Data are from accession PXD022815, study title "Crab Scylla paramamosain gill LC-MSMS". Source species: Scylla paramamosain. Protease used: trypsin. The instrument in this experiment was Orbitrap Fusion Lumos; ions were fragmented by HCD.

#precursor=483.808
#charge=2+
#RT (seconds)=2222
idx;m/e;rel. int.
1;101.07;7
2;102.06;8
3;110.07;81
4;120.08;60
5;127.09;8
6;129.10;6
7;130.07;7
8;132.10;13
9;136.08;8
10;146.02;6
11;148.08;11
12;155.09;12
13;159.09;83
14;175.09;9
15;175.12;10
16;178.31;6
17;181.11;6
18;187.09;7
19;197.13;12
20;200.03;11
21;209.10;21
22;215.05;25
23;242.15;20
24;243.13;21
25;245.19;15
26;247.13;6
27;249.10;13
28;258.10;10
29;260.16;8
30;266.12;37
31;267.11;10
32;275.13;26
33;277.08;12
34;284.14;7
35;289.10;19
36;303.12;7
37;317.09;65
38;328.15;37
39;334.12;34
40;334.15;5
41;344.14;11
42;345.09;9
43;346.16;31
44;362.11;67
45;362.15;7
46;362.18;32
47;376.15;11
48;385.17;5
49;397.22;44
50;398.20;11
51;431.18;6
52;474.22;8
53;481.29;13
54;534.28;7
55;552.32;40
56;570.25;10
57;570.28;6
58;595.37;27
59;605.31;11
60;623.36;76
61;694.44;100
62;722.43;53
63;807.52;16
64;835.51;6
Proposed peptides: {"RIPNAAVLL": "98%"}
Modified residues: none; Formula: C44H79N13O11; Backbone bonds with an ion: 5 of 8; Observed mass: 965.601 Da; Termini: one end was not made by the enzyme
Annotation: {"132.10": "y1", "245.19": "y2", "481.29": "b4", "552.32": "b5", "595.37": "a6", "623.36": "b6", "694.44": "a7", "722.43": "b7", "807.52": "a8", "835.51": "b8"}